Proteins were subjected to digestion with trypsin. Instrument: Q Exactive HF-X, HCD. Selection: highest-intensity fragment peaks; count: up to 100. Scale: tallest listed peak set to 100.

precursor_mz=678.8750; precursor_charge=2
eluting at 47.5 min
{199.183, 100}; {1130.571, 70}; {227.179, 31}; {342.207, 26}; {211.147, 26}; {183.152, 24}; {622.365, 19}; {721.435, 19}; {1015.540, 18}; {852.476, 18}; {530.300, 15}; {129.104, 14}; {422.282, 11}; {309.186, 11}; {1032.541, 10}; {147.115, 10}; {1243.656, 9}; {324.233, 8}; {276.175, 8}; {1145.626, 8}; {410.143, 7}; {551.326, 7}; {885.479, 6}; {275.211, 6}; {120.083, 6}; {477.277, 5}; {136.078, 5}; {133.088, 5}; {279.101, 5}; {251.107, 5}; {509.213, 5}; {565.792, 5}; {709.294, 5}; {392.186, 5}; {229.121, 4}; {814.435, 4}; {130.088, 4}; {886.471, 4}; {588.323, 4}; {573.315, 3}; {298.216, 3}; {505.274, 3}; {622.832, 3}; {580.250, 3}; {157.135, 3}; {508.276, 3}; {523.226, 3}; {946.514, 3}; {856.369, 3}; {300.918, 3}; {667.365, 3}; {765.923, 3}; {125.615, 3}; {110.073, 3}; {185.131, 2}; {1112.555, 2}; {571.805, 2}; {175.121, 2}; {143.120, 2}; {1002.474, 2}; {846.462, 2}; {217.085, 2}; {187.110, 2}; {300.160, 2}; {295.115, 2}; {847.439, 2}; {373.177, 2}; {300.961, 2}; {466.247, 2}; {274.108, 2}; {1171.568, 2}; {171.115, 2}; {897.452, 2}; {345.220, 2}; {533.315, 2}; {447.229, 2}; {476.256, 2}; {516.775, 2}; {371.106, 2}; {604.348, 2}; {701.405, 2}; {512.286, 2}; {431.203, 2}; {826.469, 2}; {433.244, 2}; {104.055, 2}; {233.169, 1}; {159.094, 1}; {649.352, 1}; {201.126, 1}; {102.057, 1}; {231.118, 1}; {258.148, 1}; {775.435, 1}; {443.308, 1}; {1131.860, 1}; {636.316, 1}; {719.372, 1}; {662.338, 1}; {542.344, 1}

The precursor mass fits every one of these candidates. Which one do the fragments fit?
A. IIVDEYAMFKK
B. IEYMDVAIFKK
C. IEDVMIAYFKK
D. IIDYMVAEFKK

Final answer: D, IIDYMVAEFKK. Matched b and y ions by option: 7 for A, 4 for B, 4 for C and 16 for D.

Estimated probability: 99%
Interpreted peaks: 199.18 is a2 | 1130.57 is y9 | 227.18 is b2 | 342.21 is b3 | 622.37 is y5 | 721.44 is y6 | 1015.54 is y8 | 852.48 is y7 | 129.10 is y1-H2O | 422.28 is y3 | 147.12 is y1 | 1243.66 is y10 | 276.18 is int FK | 410.14 is int DYM | 551.33 is y4 | 275.21 is y2 | 120.08 is imm(F) | 477.28 is a4 | 136.08 is imm(Y) | 279.10 is int DY | 251.11 is int DY-CO | 509.21 is int DYMV | 565.79 is y9++ | 392.19 is int IDY | 229.12 is int ID | 130.09 is y1-NH3 | 505.27 is b4 | 508.28 is y8++ | 523.23 is int IDYM | 1112.56 is y9-H2O | 143.12 is int VA-CO | 300.16 is int VAE | 295.12 is int YM | 171.12 is int VA | 533.32 is y4-H2O | 447.23 is int VAEF | 476.26 is int AEFK | 604.35 is y5-H2O | 431.20 is int MVAE | 104.06 is imm(M) | 201.13 is int ID-CO | 102.06 is imm(E) | 231.12 is int MV | 636.32 is b5